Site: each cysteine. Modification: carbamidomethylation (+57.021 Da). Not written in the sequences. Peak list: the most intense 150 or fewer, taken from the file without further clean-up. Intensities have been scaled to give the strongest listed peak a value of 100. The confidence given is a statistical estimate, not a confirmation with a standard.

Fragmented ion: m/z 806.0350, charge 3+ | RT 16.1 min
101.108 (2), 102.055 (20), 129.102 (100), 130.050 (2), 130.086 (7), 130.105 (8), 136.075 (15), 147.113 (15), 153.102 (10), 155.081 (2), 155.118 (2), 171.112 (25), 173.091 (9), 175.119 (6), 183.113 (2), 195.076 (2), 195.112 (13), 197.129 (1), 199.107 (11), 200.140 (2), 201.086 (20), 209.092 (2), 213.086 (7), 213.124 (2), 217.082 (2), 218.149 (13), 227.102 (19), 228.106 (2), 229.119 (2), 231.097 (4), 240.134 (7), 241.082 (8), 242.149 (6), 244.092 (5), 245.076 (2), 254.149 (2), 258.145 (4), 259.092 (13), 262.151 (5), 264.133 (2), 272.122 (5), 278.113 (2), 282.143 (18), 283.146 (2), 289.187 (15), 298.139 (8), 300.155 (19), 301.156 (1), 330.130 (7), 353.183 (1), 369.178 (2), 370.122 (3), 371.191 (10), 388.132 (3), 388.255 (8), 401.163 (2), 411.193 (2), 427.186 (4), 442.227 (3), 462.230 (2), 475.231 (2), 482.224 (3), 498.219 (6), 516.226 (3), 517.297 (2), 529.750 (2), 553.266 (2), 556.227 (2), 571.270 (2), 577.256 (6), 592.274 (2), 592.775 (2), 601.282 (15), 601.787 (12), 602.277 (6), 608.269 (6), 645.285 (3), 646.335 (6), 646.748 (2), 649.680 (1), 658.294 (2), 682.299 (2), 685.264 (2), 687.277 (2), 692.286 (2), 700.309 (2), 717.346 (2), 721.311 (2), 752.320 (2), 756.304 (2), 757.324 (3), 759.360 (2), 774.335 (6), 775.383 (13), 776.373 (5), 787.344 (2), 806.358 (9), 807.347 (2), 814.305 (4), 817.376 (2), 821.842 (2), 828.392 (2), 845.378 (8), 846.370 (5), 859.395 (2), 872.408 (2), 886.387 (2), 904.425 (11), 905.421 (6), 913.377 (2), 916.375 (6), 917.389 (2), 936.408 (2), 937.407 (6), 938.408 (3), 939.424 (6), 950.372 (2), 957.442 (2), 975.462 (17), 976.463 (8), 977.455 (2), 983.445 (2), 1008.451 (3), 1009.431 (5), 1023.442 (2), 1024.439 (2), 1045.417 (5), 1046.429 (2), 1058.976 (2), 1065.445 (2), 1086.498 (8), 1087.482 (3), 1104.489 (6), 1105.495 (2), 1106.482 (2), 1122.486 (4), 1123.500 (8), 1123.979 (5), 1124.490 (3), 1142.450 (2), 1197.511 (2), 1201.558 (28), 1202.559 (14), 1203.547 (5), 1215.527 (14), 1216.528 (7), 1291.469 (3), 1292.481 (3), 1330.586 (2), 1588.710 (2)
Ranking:
  [+42.0106]-KEAAEEKEEEPEAEEEEVAAK | 0.99
PTMs: acetylation on the N-terminus
Chemical formula: C100H158N24O45
Bond coverage: 19 of 20
Species: Homo sapiens
Observed mass: 2415.083 Da
Stretches of unproven order: K7-E8
What each peak is:
y1+: 147.11
y2+: 218.15
y3+: 289.19
y4+: 388.26
y5+: 517.30
y6+: 646.34
y7+: 775.38
y8+: 904.43
y9+: 975.46
y10+: 1104.49
y11+: 1201.56
y11++: 601.28
y12+: 1330.59
y18++: 1023.44
y19++: 1058.98
y20++: 1123.50
b1+: 171.11
b2+: 300.16
b3+: 371.19
b4+: 442.23
b5+: 571.27
b6+: 700.31
b8+: 957.44
b9+: 1086.50
b10+: 1215.53
b10++: 608.27
b12++: 721.31
y1-H2O+: 129.10
y1-NH3+: 130.09
y2-H2O+: 200.14
y10-NH3+: 1087.48
y11-H2O++: 592.27
b2-H2O+: 282.14
b3-H2O+: 353.18
b5-H2O+: 553.27
b6-H2O+: 682.30
b10-H2O+: 1197.51
internal-VAA: 242.15
internal-EAA: 272.12
internal-PEA: 298.14
internal-AEE: 330.13
internal-EEE-H2O: 370.12
internal-EEE: 388.13
internal-EAAE: 401.16
internal-EEKE: 516.23
internal-PEAEE: 556.23
internal-PEAEEE: 685.26
imm. K: 101.11
imm. E: 102.06
y1-H2O+ isotope: 130.11
b2-H2O+ isotope: 283.15
b2+ isotope: 301.16
y11-H2O++ isotope: 592.78
y11++ isotope: 601.79
y8+ isotope: 905.42
y9+ isotope: 976.46
y10+ isotope: 1105.50
y11+ isotope: 1202.56
b10+ isotope: 1216.53

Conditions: Organism(s): Homo sapiens. Brain homogenized in SDS buffer, ultracentrifuged; pellet solubilized in formic acid; reduced, alkylated, trypsin digested; ERLIC (amine column) fractionation into ~26 fractions; nano C18 LC on Q Exactive, data-dependent HCD top10. Experimental condition: run type: fraction series; material: post-mortem brain tissue; clinical group: dementia; fraction: ERLIC fraction 18. The enzyme used for digestion was trypsin. The experiment used HCD for fragmentation.